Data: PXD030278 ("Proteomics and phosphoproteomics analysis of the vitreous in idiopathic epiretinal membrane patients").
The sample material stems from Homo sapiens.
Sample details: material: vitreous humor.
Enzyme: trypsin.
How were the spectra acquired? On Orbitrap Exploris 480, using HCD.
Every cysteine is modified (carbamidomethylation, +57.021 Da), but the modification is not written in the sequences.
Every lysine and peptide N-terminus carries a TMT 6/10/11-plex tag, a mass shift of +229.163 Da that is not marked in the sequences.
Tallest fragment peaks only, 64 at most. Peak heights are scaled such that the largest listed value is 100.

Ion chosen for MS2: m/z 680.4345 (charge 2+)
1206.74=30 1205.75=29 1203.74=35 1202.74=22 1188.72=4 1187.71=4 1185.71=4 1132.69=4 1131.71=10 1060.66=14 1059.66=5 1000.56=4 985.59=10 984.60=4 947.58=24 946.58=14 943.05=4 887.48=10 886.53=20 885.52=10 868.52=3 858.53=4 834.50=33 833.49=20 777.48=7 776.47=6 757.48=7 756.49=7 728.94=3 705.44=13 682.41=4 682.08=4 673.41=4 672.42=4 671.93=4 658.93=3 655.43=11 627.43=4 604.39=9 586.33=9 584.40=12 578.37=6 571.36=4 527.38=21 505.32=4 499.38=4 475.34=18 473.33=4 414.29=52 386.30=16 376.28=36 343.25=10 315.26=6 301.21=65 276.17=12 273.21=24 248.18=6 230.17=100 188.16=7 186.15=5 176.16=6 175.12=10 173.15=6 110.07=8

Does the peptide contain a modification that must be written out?
No modifications to list.

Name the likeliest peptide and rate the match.
AILGATEVK (0.99)

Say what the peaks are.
[(376.28, "y1+ +K"), (475.34, "y2+ +V"), (604.39, "y3+ +E"), (705.44, "y4+ +T"), (776.47, "y5+ +A"), (833.49, "y6+ +G"), (946.58, "y7+ +L"), (1059.66, "y8+ +I"), (301.21, "b1+ +A"), (414.29, "b2+ +I"), (527.38, "b3+ +L"), (584.40, "b4+ +G"), (655.43, "b5+ +A"), (756.49, "b6+ +T"), (885.52, "b7+ +E"), (984.60, "b8+ +V"), (273.21, "a1+"), (386.30, "a2+"), (499.38, "a3+"), (230.17, "whole tag")]

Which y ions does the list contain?
y1, y2, y3, y4, y5, y6, y7 and y8.

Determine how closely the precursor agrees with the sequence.
Computed m/z 680.4342, giving +0.4 ppm error.

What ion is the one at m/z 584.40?
Peak at m/z 584.40, assigned b4+: the first 4 residues (AILG), charge 1+.

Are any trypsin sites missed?
No.